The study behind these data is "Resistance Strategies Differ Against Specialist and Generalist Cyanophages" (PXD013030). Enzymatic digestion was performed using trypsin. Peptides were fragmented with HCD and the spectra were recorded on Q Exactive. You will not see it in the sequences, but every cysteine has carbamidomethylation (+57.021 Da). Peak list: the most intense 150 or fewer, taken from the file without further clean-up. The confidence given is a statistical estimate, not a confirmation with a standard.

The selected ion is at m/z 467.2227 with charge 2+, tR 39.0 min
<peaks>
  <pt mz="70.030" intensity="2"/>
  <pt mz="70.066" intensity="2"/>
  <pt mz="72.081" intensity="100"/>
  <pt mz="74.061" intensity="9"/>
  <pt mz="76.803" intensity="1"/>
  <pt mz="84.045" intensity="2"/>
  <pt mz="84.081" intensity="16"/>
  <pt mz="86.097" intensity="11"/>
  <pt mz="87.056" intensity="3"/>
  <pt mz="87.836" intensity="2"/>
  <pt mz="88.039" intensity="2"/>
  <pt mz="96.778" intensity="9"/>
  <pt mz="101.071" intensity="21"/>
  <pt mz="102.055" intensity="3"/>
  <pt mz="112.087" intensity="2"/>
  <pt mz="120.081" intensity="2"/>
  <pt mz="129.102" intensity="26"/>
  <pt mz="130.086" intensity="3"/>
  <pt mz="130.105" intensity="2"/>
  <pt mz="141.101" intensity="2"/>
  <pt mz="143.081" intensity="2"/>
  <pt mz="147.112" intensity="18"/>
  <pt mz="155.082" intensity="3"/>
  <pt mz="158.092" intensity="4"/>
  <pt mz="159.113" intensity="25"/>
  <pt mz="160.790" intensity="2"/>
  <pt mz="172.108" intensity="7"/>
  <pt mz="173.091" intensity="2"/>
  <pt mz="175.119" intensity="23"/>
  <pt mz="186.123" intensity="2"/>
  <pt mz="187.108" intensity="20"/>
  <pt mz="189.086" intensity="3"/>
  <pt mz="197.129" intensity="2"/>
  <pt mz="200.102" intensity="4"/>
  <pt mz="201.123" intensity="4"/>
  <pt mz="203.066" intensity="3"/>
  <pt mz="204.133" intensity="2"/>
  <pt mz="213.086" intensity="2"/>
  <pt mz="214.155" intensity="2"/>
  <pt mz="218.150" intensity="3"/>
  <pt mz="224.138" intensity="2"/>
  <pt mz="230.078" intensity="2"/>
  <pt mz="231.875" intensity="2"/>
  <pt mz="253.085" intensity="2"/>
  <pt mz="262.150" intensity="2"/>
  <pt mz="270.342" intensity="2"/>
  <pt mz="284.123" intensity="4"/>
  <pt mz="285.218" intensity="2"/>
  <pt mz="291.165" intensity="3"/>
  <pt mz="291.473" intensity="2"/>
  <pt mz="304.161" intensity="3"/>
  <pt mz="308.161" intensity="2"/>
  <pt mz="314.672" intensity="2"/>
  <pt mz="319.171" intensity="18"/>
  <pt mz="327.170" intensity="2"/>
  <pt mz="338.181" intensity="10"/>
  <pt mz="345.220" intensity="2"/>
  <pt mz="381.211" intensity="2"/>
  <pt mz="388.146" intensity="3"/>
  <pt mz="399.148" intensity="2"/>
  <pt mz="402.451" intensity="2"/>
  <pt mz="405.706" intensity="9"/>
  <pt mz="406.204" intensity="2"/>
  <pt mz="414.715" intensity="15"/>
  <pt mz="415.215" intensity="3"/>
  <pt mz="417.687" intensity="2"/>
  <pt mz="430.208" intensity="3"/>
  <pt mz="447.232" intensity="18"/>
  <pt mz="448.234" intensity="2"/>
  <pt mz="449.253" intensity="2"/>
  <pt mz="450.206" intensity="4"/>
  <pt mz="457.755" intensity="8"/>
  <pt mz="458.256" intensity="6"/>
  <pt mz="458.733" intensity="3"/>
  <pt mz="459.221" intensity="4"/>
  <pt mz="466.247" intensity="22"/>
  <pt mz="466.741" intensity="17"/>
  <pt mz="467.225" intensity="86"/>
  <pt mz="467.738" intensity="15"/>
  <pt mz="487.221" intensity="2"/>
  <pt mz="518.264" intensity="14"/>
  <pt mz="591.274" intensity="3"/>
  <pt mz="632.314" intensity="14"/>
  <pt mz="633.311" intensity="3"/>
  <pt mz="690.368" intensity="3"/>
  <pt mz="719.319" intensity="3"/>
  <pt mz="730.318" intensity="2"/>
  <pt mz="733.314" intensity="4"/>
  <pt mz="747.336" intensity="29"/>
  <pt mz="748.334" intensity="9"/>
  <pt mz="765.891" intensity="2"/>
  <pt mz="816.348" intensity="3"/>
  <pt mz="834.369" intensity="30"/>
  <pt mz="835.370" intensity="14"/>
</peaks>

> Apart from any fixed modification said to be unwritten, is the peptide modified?
No, there is none to report.

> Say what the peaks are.
y1 +R 175.12; y2 +S 262.15; y3 +G 319.17; y4 +Q 447.23; y5 +A 518.26; y6 +N 632.31; y7 +D 747.34; y8 +S 834.37; y8++ 417.69; b2 +VS 187.11; b5 +DNA 487.22; y1-NH3 158.09; y4-NH3 430.21; y7-NH3 730.32; y8-H2O 816.35; b3-H2O 284.12; b4-NH3 399.15; a2 159.11; a5 459.22; prec++ 467.23; int. AQ-CO 172.11; int. AQ 200.10; int. SD 203.07; int. DN 230.08; int. SDNA 388.15; Imm-V 72.08; Imm-Q-NH3 84.05; Imm-N 87.06; Imm-D 88.04; Imm-Q 101.07; Imm-R-NH3 112.09; y4 isotope 448.23; y6 isotope 633.31; y7 isotope 748.33; y8 isotope 835.37

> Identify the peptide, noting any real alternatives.
VSDNAQGSR - 99%